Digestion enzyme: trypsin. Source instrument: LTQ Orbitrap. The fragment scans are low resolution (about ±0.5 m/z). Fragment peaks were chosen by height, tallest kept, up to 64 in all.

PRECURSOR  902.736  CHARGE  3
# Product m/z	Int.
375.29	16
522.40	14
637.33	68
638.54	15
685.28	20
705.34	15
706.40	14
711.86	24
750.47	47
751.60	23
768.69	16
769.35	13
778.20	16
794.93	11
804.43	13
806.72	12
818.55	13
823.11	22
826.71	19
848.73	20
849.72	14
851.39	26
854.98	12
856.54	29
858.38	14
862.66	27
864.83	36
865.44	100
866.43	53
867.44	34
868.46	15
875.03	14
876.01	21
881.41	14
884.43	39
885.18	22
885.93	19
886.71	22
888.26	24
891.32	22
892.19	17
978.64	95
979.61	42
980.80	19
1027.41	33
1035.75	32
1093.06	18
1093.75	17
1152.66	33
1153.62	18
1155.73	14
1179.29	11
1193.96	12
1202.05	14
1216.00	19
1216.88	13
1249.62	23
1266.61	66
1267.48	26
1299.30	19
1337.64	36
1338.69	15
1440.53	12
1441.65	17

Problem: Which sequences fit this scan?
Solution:
1. LHGADTEDSEDQAANC[Propionamide]LDLDFVTR | 90%

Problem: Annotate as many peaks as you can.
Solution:
* 375.29 = y3
* 522.40 = y4
* 637.33 = y5
* 685.28 = b13++
* 705.34 = y12++
* 711.86 = b14-H2O++
* 750.47 = y6
* 751.60 = y6 isotope
* 826.71 = y14++
* 864.83 = b16++
* 865.44 = y7
* 866.43 = y7 isotope
* 978.64 = y8
* 979.61 = y8 isotope
* 1035.75 = b19++
* 1093.06 = b20++
* 1152.66 = y9
* 1153.62 = y9 isotope
* 1216.00 = b22++
* 1249.62 = y10-NH3
* 1266.61 = y10
* 1267.48 = y10 isotope
* 1337.64 = y11
* 1338.69 = y11 isotope
* 1440.53 = b14